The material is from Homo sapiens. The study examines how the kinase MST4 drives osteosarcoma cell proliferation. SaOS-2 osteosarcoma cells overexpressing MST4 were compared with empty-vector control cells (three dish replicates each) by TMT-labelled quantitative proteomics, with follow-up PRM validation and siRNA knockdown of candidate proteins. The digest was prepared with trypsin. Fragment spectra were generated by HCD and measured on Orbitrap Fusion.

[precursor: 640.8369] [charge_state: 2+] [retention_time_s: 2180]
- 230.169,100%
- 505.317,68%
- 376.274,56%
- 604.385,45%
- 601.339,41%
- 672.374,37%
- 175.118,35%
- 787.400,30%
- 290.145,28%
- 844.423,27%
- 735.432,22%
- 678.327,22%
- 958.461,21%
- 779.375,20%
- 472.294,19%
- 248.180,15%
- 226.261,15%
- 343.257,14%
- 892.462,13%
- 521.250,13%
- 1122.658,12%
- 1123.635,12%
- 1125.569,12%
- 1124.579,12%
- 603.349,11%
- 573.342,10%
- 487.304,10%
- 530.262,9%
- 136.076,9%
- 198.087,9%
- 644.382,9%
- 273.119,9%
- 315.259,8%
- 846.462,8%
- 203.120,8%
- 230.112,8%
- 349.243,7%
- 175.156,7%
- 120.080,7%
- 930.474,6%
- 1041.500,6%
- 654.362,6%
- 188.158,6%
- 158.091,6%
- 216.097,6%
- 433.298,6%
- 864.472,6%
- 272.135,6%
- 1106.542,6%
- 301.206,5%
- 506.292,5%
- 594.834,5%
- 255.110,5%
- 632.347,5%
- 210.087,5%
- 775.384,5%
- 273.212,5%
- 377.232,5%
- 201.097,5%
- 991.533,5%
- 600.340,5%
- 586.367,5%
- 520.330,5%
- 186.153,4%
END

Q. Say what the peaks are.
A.
175.118 → y1
290.145 → y2
603.349 → y5
775.384 → y7
377.232 → b1
678.327 → b4
779.375 → b5
892.462 → b6
991.533 → b7
1106.542 → b8
158.091 → y1-NH3
272.135 → y2-H2O
273.119 → y2-NH3
349.243 → a1
120.080 → Imm-F
230.169 → whole tag

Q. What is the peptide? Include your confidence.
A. [+229.1629]-FEGDTLVN[+0.9840]R
Chance of being right: 99%

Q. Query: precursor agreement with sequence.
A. Against the calculated m/z of 640.8378, the error is -1.5 ppm.

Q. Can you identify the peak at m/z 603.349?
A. m/z 603.349: y5, the last 5 residues (TLVNR), charge 1+.

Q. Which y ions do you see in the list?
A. y1, y2, y5 and y7.

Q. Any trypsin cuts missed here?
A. Zero.